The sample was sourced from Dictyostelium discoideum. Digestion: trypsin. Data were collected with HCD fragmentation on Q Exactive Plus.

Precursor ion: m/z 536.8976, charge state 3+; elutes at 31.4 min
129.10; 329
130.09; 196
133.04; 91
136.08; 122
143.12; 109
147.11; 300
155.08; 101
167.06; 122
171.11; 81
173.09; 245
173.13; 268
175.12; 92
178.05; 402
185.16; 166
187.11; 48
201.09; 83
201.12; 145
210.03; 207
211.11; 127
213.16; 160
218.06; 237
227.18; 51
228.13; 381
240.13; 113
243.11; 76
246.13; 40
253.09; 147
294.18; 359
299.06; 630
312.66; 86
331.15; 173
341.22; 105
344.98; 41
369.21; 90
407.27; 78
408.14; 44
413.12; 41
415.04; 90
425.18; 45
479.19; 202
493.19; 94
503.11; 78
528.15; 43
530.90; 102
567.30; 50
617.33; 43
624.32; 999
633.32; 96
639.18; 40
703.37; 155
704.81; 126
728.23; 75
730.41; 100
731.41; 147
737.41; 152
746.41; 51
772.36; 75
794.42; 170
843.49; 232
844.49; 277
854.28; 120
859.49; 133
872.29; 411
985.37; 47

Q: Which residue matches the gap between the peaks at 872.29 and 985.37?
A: The distance between the peaks is 113.08, which fits the residue mass of leucine or isoleucine (L/I), 113.08.

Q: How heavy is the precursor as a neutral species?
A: The m/z less the proton mass (1.00728), all multiplied by 3, is 1607.671 Da.

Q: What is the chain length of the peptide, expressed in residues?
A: Its length is 14 residues.

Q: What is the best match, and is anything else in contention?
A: AEDHC[+57.0215]DSGLGC[+57.0215]IFK
Probability: 99%

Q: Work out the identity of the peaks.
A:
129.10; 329 y1-H2O
130.09; 196 y1-NH3
133.04; 91 Imm-C(cam)
136.08; 122 ?
143.12; 109 ?
147.11; 300 y1
155.08; 101 ?
167.06; 122 ?
171.11; 81 ?
173.09; 245 a2
173.13; 268 ?
175.12; 92 ?
178.05; 402 ?
185.16; 166 ?
187.11; 48 ?
201.09; 83 b2
201.12; 145 ?
210.03; 207 ?
211.11; 127 ?
213.16; 160 ?
218.06; 237 ?
227.18; 51 ?
228.13; 381 ?
240.13; 113 ?
243.11; 76 ?
246.13; 40 ?
253.09; 147 ?
294.18; 359 y2
299.06; 630 ?
312.66; 86 y5²⁺
331.15; 173 internal-LGC[+57.0215]
341.22; 105 ?
344.98; 41 ?
369.21; 90 y6²⁺
407.27; 78 y3
408.14; 44 b7²⁺
413.12; 41 internal-DHC[+57.0215]
415.04; 90 ?
425.18; 45 ?
479.19; 202 ?
493.19; 94 b9²⁺
503.11; 78 ?
528.15; 43 internal-DHC[+57.0215]D
530.90; 102 precursor-H2O³⁺
567.30; 50 y4
617.33; 43 ?
624.32; 999 y5
633.32; 96 ?
639.18; 40 ?
703.37; 155 ?
704.81; 126 y12²⁺
728.23; 75 b6
730.41; 100 ?
731.41; 147 ?
737.41; 152 y6
746.41; 51 ?
772.36; 75 ?
794.42; 170 y7
843.49; 232 ?
844.49; 277 ?
854.28; 120 b8-H2O
859.49; 133 ?
872.29; 411 b8
985.37; 47 b9
Another precursor seems to contribute: VQLLNQLDK (2+), giving 228.13 b2; 341.22 b3; 617.33 y5; 730.41 y6; 843.49 y7